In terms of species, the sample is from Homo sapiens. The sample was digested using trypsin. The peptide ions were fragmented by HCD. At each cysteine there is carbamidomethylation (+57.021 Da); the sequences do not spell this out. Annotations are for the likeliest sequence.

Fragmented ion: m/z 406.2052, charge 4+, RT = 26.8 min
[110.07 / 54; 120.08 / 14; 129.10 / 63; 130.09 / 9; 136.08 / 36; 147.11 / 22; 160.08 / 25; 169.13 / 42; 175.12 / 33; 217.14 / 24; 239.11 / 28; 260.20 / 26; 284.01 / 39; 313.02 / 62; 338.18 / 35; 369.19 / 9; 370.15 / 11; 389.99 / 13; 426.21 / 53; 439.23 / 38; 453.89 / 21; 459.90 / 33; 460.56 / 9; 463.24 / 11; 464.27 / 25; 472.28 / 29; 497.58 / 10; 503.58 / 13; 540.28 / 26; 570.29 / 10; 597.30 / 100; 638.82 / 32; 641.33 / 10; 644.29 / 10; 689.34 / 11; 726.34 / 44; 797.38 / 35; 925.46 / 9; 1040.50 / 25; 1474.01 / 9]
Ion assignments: H immonium at 110.07, Y immonium at 136.08, y1 at 175.12, a2 at 217.14, int TH at 239.11, y2 at 338.18, int MTH at 370.15, y11 3+ at 426.21, y3 at 439.23, y12 3+ at 459.90, y8 2+ at 463.24, y13 3+ at 503.58, y4 at 540.28, y10 2+ at 570.29, y5 at 597.30, y11 2+ at 638.82, y12 2+ at 689.34, y6 at 726.34, y7 at 797.38, y8 at 925.46, y9 at 1040.50
Putative peptide: LMTHVDKAEGTTYR, 99%
Chemical formula: C69H112N20O23S
Share of listed intensity explained: 60%
Protein's organism: Homo sapiens
Neutral mass: 1620.792 Da